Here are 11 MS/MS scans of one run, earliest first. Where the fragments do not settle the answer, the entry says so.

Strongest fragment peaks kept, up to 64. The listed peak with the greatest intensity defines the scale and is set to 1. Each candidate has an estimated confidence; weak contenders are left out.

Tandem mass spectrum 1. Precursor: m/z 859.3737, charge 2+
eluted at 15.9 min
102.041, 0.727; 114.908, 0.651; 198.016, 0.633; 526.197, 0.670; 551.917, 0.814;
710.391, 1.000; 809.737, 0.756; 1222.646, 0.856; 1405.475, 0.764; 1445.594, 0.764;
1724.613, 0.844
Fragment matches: 1445.594: y11
Putative IDs:
#1 KGSSFC[+71.0371]WNSQESMR | 40%

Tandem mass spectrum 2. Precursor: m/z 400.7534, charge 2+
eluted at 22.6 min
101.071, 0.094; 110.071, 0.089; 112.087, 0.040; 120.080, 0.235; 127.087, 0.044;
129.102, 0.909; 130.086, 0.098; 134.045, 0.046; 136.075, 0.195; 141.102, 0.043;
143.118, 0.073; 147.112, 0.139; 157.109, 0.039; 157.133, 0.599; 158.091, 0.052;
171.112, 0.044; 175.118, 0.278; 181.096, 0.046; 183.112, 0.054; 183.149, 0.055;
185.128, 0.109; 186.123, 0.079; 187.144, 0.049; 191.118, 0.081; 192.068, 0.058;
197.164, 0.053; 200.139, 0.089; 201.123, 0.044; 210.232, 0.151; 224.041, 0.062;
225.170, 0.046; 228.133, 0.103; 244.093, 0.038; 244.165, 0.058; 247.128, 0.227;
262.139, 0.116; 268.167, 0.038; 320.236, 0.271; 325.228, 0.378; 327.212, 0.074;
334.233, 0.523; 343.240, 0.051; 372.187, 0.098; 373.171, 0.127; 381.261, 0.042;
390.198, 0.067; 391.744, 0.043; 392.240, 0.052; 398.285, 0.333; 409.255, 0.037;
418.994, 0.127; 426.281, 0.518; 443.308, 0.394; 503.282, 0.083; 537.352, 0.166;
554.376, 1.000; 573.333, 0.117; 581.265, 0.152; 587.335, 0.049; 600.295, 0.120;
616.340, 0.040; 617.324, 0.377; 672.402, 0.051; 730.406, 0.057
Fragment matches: none
Putative IDs: unknown

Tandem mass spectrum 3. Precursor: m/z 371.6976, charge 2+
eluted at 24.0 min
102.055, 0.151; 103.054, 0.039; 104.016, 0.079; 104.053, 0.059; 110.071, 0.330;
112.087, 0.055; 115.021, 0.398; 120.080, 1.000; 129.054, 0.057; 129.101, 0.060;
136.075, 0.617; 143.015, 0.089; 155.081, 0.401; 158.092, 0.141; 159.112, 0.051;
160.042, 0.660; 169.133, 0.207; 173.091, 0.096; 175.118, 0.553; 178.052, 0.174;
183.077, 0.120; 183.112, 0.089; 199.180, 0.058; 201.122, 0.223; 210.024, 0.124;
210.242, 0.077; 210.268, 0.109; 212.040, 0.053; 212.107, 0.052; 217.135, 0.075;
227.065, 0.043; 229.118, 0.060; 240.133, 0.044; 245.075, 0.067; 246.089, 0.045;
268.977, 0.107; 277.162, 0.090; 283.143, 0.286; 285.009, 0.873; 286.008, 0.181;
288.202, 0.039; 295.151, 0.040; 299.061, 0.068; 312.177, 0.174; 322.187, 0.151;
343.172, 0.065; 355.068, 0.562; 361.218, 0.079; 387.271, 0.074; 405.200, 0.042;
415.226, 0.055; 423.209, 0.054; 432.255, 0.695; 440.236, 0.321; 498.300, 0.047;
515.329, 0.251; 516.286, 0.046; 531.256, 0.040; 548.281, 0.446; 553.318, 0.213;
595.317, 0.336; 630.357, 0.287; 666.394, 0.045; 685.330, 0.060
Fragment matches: none
Putative IDs: unassigned

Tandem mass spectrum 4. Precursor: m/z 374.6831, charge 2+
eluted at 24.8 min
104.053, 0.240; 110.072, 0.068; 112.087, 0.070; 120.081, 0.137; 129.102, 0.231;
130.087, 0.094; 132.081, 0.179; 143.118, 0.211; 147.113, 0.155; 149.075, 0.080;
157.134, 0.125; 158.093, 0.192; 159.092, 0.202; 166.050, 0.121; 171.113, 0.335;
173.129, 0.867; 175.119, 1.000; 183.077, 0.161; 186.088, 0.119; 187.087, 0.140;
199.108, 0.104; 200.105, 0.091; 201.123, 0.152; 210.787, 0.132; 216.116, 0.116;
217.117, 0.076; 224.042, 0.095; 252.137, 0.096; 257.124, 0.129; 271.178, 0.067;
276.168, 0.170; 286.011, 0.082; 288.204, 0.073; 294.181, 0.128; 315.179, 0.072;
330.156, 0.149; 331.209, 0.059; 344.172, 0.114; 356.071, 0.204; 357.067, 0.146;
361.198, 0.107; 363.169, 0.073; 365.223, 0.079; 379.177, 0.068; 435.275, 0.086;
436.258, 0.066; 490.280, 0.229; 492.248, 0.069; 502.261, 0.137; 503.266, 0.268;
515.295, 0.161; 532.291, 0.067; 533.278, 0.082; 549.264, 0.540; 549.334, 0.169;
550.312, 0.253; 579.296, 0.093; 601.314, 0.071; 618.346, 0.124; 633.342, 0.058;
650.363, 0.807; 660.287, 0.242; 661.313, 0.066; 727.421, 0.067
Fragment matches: none
Putative IDs: not identified

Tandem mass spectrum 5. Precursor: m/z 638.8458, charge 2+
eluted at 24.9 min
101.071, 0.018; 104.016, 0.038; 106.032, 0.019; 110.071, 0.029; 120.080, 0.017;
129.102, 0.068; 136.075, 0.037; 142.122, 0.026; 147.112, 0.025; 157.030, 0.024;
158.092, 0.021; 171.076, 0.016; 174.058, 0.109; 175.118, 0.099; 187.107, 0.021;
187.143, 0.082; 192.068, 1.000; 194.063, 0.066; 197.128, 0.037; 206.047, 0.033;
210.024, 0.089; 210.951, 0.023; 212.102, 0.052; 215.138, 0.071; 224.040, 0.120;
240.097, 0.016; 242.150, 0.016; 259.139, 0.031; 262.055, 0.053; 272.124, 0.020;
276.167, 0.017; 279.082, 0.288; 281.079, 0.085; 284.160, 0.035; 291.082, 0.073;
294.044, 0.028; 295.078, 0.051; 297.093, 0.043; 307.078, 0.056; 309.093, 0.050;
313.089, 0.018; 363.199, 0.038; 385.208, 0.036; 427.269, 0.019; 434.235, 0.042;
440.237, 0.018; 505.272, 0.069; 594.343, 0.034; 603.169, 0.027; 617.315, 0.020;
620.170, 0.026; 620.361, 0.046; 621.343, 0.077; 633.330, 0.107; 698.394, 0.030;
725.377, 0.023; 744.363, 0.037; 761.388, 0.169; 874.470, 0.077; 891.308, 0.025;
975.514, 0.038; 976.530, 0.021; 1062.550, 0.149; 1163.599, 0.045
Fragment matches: none
Putative IDs: none found

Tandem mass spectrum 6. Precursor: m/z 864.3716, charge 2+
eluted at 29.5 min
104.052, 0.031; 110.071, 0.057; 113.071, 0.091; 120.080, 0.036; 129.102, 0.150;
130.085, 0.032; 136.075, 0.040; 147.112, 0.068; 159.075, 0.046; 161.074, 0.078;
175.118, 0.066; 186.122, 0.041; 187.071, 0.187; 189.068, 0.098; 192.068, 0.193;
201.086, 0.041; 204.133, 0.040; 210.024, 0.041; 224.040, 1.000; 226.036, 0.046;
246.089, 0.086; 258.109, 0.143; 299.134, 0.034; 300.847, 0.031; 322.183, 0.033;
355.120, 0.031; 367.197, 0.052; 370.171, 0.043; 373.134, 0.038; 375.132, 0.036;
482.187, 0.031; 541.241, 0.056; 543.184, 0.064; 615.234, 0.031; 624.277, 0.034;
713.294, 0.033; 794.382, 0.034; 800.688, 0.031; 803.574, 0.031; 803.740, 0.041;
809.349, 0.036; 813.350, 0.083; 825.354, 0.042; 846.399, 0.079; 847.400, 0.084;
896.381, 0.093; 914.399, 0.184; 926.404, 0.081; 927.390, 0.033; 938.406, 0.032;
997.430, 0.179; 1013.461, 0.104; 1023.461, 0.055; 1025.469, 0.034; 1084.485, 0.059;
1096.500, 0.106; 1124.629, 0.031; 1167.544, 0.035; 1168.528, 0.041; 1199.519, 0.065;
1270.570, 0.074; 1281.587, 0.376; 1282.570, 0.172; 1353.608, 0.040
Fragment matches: none
Putative IDs: none found

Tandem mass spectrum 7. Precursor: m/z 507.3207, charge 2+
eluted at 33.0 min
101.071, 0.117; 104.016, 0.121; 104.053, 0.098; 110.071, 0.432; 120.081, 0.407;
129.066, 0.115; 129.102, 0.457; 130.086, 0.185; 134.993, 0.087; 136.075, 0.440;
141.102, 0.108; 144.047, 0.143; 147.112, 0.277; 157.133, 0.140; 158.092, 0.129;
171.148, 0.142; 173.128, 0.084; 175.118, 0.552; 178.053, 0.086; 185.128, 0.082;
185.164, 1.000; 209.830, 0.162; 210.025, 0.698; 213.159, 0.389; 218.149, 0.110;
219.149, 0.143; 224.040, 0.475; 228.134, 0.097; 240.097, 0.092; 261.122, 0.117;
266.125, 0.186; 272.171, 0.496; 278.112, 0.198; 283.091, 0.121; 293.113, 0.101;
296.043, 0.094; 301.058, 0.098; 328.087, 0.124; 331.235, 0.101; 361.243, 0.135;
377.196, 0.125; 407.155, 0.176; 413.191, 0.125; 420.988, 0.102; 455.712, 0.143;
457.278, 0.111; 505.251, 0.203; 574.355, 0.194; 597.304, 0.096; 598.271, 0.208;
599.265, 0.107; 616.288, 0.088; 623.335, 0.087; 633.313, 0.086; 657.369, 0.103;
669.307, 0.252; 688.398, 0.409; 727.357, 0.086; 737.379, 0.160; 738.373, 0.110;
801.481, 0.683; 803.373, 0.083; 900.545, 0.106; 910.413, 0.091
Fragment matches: none
Putative IDs: unassigned
Some peaks fit a peptide that may have been co-isolated: HQFANALNYEIAK/3 at m/z 506.93, with 147.112: y1 | 218.149: y2 | 266.125: b2 | 331.235: y3 | 413.191: b3 | 598.271: b5 | 669.307: b6 | 737.379: y6

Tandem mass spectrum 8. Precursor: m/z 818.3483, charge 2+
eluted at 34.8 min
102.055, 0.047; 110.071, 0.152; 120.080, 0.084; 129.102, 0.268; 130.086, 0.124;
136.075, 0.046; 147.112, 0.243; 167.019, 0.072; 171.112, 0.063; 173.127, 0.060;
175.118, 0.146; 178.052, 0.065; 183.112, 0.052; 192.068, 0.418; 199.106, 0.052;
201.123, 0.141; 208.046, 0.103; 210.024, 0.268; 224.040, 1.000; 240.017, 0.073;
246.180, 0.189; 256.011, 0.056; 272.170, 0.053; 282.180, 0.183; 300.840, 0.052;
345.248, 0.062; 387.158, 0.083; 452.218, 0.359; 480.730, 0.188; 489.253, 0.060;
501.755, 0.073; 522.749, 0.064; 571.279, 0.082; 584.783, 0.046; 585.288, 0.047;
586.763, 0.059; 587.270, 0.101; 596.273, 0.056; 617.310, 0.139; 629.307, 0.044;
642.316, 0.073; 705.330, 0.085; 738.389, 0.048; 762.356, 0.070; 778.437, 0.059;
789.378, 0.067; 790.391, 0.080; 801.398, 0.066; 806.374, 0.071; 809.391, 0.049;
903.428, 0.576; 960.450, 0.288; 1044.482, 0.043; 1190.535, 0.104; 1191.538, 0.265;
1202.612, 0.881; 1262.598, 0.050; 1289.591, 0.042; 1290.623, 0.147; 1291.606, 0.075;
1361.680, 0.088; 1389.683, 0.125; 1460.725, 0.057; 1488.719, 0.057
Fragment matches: none
Putative IDs: none found

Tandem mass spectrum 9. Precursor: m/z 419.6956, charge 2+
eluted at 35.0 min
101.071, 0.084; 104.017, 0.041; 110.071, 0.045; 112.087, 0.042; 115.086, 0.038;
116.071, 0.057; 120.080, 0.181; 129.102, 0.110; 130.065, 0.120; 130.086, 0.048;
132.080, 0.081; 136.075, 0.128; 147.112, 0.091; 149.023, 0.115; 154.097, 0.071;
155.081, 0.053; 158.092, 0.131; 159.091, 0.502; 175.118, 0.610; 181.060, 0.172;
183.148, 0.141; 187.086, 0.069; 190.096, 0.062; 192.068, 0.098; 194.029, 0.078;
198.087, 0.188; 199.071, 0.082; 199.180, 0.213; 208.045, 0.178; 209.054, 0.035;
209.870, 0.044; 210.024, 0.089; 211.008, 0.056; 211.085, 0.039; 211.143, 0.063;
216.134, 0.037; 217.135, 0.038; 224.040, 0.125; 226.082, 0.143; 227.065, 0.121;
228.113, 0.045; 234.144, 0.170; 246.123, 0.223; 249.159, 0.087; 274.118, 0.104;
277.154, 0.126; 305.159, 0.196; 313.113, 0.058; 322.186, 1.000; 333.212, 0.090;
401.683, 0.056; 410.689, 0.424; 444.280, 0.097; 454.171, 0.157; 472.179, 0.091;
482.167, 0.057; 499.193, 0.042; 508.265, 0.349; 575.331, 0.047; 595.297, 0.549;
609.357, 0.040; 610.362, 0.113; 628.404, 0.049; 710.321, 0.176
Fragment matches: 147.112: y1 | 508.265: y4 | 595.297: y5 | 710.321: y6 | 129.102: y1-H2O | 130.086: y1-NH3 | 246.123: y4-NH3++ | 226.082: b2-H2O | 227.065: b2-NH3 | 313.113: b3-H2O | 101.071: a1 | 410.689: prec-H2O++
Putative IDs:
#1 QDSVMMK | 70%

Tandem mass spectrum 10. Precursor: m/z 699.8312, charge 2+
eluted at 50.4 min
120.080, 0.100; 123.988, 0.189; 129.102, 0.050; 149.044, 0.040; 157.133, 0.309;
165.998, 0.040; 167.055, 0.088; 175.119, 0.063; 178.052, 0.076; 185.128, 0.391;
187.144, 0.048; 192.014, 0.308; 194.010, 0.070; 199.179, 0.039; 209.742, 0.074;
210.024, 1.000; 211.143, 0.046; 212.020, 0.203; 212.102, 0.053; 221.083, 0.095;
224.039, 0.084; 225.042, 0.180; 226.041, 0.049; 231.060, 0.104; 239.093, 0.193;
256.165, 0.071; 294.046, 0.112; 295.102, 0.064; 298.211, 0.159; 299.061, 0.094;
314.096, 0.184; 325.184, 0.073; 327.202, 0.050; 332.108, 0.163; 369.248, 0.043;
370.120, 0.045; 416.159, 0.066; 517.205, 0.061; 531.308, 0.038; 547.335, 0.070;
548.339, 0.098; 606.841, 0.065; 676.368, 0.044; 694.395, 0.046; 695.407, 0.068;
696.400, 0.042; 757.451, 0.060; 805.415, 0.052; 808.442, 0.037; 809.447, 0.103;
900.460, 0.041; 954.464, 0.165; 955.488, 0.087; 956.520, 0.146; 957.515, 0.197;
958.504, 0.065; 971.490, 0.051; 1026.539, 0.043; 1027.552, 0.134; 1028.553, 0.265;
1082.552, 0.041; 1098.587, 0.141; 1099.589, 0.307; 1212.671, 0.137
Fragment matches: 416.159: y3 | 517.205: y4 | 954.464: y8 | 231.060: b2 | 332.108: b3 | 314.096: b3-H2O
Putative IDs:
#1 DDTIPNIITHEM | 80%

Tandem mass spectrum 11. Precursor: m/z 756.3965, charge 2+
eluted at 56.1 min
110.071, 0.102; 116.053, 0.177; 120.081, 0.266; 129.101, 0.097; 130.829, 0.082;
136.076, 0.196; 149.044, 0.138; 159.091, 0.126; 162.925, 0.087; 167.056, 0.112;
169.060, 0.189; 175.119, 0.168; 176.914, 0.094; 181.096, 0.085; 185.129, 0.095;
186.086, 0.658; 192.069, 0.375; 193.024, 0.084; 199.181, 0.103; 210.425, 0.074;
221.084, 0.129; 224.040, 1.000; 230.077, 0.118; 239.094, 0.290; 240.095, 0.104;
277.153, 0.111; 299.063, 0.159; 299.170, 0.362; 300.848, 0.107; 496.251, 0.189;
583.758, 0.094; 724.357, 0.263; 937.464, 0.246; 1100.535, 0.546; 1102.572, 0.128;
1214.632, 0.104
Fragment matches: 175.119: y1 | 496.251: y4 | 724.357: y6 | 937.464: y8 | 1100.535: y9 | 186.086: b2 | 299.170: b3 | 169.060: b2-NH3 | 277.153: internal IY | 120.081: immonium F | 136.076: immonium Y
Putative IDs:
#1 GQLIYNVIDSFSR | 98%
PTMs: none | Precursor error: +0.3 ppm

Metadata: Proteolytic enzyme: trypsin. Mass spectrometer: Q Exactive HF.